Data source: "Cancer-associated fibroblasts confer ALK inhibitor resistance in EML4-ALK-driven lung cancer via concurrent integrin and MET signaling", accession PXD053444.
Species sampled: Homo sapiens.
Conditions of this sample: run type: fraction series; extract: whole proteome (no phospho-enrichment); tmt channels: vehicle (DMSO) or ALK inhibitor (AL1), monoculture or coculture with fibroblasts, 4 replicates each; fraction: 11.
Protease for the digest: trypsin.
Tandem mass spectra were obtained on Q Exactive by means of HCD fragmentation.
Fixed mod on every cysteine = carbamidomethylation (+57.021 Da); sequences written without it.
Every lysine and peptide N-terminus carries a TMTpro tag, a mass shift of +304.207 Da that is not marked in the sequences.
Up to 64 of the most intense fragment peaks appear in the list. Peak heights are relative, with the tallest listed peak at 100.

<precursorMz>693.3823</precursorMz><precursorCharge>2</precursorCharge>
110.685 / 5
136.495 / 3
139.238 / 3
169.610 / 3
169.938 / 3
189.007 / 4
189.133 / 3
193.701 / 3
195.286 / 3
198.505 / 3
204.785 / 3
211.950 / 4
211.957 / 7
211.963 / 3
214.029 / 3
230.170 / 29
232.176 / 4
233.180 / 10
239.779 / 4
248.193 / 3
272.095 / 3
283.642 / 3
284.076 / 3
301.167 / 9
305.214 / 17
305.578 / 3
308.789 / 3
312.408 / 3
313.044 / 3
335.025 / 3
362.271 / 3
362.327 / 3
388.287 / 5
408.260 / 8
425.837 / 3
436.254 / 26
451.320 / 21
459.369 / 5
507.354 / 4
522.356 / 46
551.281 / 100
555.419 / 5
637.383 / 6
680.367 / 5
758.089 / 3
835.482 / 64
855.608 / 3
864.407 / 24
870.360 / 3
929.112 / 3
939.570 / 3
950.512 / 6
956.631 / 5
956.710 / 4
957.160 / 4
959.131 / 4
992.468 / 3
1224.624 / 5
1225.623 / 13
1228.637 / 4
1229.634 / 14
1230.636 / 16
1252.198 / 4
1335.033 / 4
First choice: MDPTDAK [almost certain, 98%]
Modified residues: only the fixed ones | Calculated mass: 1384.7517 Da | Cleavages seen: 5 of 6 | Organism: Homo sapiens | Order not fixed by the main ion series: P3-T4
Peaks accounted for:
  305.214 whole tag
  408.260 a1
  436.254 b1
  451.320 y1
  522.356 y2
  551.281 b2
  637.383 y3
  835.482 y5
  864.407 b5
  950.512 y6